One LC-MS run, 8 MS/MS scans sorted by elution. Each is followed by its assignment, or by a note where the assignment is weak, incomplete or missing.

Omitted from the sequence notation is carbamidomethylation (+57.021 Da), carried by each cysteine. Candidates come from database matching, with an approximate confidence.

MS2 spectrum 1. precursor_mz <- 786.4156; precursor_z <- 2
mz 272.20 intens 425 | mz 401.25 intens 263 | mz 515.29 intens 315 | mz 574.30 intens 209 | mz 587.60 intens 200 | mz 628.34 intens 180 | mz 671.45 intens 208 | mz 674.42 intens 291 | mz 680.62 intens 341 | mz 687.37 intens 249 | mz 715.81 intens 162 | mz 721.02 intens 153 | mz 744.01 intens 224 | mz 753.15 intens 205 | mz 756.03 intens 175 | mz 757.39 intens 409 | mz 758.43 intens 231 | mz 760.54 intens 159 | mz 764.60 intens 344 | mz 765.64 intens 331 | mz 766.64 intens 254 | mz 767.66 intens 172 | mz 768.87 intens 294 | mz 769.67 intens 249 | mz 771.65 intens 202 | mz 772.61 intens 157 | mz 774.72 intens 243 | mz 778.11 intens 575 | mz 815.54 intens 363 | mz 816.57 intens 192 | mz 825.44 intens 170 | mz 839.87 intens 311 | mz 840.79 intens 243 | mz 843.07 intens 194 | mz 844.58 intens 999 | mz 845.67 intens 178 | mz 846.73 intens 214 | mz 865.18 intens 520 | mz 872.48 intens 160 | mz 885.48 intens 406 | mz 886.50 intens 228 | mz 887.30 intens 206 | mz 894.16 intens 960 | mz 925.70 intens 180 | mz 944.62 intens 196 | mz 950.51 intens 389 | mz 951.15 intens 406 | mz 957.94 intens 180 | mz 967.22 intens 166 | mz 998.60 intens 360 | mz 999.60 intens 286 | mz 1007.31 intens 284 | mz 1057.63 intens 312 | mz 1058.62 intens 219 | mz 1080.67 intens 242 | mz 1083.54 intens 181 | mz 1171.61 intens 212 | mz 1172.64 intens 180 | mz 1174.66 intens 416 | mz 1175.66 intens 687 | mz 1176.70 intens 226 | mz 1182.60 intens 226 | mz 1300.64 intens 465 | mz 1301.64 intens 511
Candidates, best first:
* GFQQLLQELNQ[+0.9840]PR	moderate
* GFQQLLQELN[+0.9840]QPR	very weak
Same sequence; the site is what is uncertain.
Fragment annotation, taking the likeliest candidate:
272.20: y2+
401.25: y3+
515.29: y4+
574.30: b5+
628.34: y5+
687.37: b6+
757.39: y6+
758.43: y6+ isotope
815.54: b7+
816.57: b7+ isotope
885.48: y7+
886.50: y7+ isotope
944.62: b8+
998.60: y8+
999.60: y8+ isotope
1057.63: b9+
1058.62: b9+ isotope
1171.61: b10+
1172.64: b10+ isotope
1300.64: b11+

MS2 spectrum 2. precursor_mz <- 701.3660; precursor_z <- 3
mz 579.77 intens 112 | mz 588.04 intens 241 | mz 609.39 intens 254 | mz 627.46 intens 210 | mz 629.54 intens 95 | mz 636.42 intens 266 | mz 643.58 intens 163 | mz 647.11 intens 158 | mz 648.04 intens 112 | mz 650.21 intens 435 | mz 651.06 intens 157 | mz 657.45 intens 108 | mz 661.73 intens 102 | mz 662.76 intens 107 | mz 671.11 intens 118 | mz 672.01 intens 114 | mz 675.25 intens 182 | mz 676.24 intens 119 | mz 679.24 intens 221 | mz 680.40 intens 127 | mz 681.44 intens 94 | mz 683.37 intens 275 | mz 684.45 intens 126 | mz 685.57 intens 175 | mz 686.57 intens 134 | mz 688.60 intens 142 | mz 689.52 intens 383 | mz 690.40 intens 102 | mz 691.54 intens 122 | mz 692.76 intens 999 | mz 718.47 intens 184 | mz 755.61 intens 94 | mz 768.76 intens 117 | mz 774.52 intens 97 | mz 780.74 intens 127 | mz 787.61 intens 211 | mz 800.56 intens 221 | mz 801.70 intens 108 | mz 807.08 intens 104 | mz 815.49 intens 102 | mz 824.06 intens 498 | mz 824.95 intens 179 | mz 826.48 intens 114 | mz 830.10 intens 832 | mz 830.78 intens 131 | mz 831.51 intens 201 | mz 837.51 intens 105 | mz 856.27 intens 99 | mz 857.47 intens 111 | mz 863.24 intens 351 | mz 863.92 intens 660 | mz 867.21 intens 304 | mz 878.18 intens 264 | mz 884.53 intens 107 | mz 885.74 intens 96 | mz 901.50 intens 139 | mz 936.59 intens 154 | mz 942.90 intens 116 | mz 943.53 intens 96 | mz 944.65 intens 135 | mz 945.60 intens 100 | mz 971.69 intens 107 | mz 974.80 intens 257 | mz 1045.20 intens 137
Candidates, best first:
* VLSN[+0.9840]NSDANLELINTWVAK	very weak
* VLSNNSDAN[+0.9840]LELINTWVAK	very weak
* VLSNN[+0.9840]SDANLELINTWVAK	very weak
Same sequence; the site is what is uncertain.
Fragment annotation, taking the likeliest candidate:
579.77: b11++
636.42: b12++
692.76: b13++
718.47: y6+
787.61: y14++
800.56: b15++
831.51: y7+
944.65: y8+

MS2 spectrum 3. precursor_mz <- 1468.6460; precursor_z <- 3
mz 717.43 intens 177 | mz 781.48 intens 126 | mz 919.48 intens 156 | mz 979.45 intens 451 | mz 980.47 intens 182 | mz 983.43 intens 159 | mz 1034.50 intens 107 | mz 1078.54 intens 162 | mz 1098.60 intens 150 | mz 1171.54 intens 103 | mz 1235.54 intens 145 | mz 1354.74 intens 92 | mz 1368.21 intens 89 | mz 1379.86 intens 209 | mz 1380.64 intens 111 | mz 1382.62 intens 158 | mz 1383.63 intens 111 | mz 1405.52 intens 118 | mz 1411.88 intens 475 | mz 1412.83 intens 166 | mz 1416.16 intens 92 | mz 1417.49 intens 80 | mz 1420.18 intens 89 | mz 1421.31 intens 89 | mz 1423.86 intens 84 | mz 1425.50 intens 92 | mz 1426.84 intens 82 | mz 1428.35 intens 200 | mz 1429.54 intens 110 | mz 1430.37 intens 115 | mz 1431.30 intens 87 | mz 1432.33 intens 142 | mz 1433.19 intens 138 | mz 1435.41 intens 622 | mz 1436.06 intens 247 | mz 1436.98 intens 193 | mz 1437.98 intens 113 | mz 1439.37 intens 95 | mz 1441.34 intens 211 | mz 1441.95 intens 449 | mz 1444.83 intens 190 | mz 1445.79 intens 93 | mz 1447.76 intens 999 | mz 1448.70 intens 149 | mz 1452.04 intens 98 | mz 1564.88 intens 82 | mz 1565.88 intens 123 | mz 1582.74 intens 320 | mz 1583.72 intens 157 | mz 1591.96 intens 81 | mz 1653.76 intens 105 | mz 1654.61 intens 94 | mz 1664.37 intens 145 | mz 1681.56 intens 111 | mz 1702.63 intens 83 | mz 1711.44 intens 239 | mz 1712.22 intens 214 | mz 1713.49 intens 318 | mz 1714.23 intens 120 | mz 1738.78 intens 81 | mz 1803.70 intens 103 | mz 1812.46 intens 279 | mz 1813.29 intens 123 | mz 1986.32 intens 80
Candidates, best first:
* RYN[+0.9840]LTSQDVGSGTSN[+0.9840]NSQACAQFLEQYFHDSDLAQFM[+15.9949]R	weak
* RYNLTSQ[+0.9840]DVGSGTSN[+0.9840]NSQACAQFLEQYFHDSDLAQFM[+15.9949]R	very weak
* RYN[+0.9840]LTSQDVGSGTSNN[+0.9840]SQACAQFLEQYFHDSDLAQFM[+15.9949]R	very weak
Same sequence; the site is what is uncertain.
Fragment annotation, taking the likeliest candidate:
781.48: y6+
979.45: b8+
980.47: b8+ isotope
983.43: y8+
1078.54: b9+
1098.60: y9+ or b21-H2O++
1171.54: b22++
1235.54: y10+
1354.74: y22++
1382.62: y11+
1383.63: y11+ isotope
1411.88: y23++
1430.37: b26++
1582.74: b15+
1583.72: b15+ isotope
1591.96: y27++
1653.76: b29++
1711.44: b30++
1713.49: y30++
1812.46: b32++

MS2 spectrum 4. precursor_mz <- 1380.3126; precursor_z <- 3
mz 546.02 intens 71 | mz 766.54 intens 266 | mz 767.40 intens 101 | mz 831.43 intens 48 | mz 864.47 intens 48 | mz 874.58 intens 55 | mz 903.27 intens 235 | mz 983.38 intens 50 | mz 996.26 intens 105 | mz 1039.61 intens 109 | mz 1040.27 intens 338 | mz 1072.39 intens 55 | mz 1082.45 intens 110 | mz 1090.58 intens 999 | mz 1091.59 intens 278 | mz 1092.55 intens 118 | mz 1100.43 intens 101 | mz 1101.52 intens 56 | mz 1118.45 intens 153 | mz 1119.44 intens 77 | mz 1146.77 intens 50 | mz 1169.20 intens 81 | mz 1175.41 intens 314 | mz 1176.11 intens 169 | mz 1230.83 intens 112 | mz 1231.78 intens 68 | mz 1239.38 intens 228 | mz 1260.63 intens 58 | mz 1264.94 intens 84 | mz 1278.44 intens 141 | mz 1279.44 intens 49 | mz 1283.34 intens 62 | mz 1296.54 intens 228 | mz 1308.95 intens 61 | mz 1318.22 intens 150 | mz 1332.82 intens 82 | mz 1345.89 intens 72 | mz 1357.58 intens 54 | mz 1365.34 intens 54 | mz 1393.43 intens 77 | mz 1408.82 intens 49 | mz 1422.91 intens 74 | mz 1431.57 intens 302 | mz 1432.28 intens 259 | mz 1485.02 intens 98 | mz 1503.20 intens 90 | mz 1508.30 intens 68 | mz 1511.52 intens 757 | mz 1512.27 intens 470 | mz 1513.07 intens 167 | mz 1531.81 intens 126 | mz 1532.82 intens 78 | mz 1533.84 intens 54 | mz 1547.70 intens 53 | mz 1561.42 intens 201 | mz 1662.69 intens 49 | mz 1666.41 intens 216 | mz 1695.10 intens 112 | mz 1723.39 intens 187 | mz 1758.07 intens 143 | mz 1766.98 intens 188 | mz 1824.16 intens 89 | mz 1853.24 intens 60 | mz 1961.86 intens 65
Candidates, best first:
* STCSGDSGGPLVCN[+0.9840]GVLQGITSWGSEPCALPERPSLYTK	moderate
* STCSGDSGGPLVCNGVLQ[+0.9840]GITSWGSEPCALPERPSLYTK	very weak
Same sequence; the site is what is uncertain.
Fragment annotation, taking the likeliest candidate:
546.02: y9++
766.54: y13++
864.47: y7+
874.58: y15++
903.27: y16++
996.26: y17++
1039.61: y18++
1090.58: y9+
1091.59: y9+ isotope
1100.43: b12-H2O+
1101.52: b12-H2O+ isotope
1118.45: b12+
1119.44: b12+ isotope
1146.77: y20++
1175.41: y21++
1239.38: y22++
1260.63: b13-H2O+
1278.44: b13+
1279.44: b13+ isotope
1393.43: b14+
1431.57: y26++
1511.52: y27++
1531.81: y13+
1532.82: y13+ isotope
1662.69: b17+
1824.16: y34++

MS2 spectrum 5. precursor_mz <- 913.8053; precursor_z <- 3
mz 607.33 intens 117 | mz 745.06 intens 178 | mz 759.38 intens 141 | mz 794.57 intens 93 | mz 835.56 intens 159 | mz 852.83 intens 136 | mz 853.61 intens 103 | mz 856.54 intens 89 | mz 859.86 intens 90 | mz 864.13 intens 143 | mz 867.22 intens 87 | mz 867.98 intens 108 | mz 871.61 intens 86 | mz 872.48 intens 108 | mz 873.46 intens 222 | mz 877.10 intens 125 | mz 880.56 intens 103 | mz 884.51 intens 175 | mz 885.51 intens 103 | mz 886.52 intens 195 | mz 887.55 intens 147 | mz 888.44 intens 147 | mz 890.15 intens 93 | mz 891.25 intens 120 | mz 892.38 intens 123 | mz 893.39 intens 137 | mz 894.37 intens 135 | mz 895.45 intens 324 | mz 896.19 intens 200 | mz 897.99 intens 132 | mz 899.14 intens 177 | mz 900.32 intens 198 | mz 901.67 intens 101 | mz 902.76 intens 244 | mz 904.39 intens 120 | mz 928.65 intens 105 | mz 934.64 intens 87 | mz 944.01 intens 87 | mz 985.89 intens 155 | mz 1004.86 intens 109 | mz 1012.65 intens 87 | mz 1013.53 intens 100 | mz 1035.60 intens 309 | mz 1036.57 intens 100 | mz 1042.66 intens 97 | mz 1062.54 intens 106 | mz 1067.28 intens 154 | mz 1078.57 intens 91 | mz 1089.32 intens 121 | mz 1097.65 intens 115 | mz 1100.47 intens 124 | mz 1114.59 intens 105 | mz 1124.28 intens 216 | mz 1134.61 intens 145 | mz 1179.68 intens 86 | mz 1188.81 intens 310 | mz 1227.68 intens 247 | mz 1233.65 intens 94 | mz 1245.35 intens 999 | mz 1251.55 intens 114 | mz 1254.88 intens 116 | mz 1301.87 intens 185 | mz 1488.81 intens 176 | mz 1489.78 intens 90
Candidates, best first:
* HLLEYIN[+0.9840]ETHPGTVVTVLDLFDGR	very strong
Fragment annotation:
607.33: y5+
745.06: y14++ or b13-H2O++
794.57: b14-H2O++
835.56: y7+
856.54: a7+
864.13: y16++
884.51: b7+
885.51: b7+ isotope
928.65: y17++
934.64: y8+
1013.53: b8+
1035.60: y9+
1036.57: y9+ isotope
1042.66: y19++
1067.28: b19++
1114.59: b9+
1124.28: y20++
1134.61: y10+
1188.81: y21++
1233.65: y11+ or b10-H2O+
1245.35: y22++
1251.55: b10+
1254.88: b22++
1301.87: y23++
1488.81: y14+
1489.78: y14+ isotope

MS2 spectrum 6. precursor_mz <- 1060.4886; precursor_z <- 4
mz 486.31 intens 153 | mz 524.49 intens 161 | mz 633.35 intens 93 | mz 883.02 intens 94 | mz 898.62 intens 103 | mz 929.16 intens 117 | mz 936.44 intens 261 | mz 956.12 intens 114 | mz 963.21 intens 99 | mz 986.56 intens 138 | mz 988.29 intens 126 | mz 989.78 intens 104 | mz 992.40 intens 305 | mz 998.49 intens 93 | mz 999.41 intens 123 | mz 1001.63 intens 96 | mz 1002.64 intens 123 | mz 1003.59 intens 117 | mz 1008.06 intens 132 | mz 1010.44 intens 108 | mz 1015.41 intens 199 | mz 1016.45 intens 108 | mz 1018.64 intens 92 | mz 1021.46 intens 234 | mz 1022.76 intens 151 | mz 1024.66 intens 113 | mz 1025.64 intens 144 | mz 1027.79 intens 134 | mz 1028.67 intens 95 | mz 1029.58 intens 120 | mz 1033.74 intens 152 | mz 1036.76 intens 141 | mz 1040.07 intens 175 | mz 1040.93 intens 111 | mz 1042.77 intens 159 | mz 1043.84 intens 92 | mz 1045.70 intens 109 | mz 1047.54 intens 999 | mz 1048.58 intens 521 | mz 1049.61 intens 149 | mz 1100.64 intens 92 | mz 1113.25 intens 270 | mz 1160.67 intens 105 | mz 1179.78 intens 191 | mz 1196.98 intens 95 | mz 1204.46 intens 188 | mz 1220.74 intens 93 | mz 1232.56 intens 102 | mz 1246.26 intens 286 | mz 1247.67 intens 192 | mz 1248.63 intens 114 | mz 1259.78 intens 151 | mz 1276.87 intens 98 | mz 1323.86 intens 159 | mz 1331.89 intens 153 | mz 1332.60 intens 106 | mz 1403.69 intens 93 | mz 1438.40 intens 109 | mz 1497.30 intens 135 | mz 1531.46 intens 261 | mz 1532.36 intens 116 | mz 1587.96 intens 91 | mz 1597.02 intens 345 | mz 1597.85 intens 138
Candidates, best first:
* SLGSGGSVSQLFSN[+0.9840]FTGSVDDRGTCQCSVSLPDTTFPVDR	weak
* SLGSGGSVSQ[+0.9840]LFSNFTGSVDDRGTCQCSVSLPDTTFPVDR	very weak
* SLGSGGSVSQLFSNFTGSVDDR[+0.9840]GTCQCSVSLPDTTFPVDR	very weak
* SLGSGGSVSQLFSNFTGSVDDRGTCQ[+0.9840]CSVSLPDTTFPVDR	very weak
Same sequence; the site is what is uncertain.
Fragment annotation, taking the likeliest candidate:
486.31: y4+
524.49: y9++
633.35: y5+
956.12: b20-H2O++
992.40: y17++
1022.76: b21++
1029.58: y9-H2O+
1047.54: y9+
1048.58: y9+ isotope
1100.64: b22++
1160.67: y10+
1179.78: b24++
1247.67: y11+
1248.63: y11+ isotope
1259.78: b25++
1323.86: b26++
1403.69: b27++
1587.96: b31-H2O++
1597.02: b31++

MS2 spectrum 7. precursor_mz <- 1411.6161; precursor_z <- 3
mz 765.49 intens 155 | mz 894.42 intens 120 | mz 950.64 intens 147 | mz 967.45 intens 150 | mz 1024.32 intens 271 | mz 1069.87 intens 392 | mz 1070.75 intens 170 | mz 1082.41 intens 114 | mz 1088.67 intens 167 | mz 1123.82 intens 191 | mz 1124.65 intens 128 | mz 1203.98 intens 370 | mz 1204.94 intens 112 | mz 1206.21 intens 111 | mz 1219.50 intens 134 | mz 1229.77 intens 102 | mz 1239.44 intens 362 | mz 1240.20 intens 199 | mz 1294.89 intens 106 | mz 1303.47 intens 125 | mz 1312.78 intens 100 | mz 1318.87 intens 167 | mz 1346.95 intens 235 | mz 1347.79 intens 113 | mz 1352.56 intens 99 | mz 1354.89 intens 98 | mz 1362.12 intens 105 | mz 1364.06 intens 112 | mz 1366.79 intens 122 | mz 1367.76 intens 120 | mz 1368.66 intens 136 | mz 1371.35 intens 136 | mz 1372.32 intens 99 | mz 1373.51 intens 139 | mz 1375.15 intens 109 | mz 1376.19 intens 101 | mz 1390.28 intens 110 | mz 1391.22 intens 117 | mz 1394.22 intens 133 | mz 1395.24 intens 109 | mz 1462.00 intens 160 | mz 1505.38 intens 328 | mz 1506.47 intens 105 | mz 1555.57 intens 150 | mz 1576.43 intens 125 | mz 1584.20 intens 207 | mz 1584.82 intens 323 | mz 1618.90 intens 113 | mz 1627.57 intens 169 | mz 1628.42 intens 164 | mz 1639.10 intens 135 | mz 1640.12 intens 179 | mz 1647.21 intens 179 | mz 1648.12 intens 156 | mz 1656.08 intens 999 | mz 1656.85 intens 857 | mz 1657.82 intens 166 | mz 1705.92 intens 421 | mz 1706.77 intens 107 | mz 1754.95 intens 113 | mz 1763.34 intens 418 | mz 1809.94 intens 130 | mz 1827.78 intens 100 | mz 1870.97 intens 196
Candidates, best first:
* YNLTSQDVGSGTSNNSQACAQFLEQ[+0.9840]YFHDSDLAQFMR isolated at M+2	weak
* YNLTSQDVGSGTSNNSQACAQ[+0.9840]FLEQYFHDSDLAQFMR isolated at M+2	very weak
Fragment annotation, taking the likeliest candidate:
765.49: y6+
894.42: y14++
967.45: y8+
1082.41: y9+
1088.67: y17++
1203.98: y19++
1219.50: y10+
1239.44: y20++
1303.47: y21++
1318.87: y35+++
1346.95: y22++
1366.79: y11+
1367.76: y11+ isotope
1555.57: y26++
1627.57: y28++
1656.08: y29++

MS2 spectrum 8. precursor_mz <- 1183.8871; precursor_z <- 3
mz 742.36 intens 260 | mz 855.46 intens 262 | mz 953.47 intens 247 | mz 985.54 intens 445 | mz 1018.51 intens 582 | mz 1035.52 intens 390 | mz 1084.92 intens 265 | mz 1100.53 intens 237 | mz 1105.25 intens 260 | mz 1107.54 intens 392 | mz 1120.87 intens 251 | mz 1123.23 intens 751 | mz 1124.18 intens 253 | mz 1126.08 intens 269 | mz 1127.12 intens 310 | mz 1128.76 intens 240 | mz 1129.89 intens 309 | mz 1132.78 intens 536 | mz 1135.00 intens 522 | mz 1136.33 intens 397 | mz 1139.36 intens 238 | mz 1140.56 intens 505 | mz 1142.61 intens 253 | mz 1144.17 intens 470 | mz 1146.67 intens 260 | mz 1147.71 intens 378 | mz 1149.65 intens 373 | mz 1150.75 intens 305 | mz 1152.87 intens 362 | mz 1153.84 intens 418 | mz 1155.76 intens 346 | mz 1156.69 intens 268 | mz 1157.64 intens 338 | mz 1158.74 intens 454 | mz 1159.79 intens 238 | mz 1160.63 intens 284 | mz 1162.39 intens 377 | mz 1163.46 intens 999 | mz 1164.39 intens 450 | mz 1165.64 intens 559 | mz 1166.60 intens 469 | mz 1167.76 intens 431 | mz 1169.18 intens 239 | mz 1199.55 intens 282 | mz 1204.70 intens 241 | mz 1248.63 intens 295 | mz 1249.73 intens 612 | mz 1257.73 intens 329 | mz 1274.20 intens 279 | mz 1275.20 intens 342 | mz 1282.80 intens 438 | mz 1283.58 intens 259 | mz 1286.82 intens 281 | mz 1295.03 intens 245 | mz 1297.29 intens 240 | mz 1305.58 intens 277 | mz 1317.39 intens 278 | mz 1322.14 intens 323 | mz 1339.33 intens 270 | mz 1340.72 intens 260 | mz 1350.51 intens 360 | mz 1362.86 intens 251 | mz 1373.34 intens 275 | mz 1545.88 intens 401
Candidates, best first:
* TPEVTCVVVDVSQDDPEVQFTWYIN[-17.0265]NEQVR	very weak
* TPEVTCVVVDVSQDDPEVQFTWYINN[-17.0265]EQVR	very weak
* TPEVTCVVVDVSQDDPEVQFTWYINNEQ[-17.0265]VR	very weak
Same sequence; the site is what is uncertain.
Fragment annotation, taking the likeliest candidate:
742.36: y6+
855.46: y7+
953.47: y15++
985.54: b9+ or b18++
1018.51: y8+
1100.53: b10+
1123.23: b20++
1132.78: y18++
1199.55: b11+
1204.70: y9+
1257.73: b22-H2O++
1274.20: y21-H2O++
1286.82: b12+
1305.58: y10+
1339.33: b23-H2O++
1373.34: y23-H2O++

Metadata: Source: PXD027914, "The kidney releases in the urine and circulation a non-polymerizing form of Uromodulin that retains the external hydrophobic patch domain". The sample under study is from Homo sapiens. Sample conditions: method: Orbitrap Fusion Lumos, trypsin digest, CID. Enzymatic digestion was performed using trypsin. Dissociation method: CID. Low-resolution MS/MS; allow 0.5 m/z on fragment masses.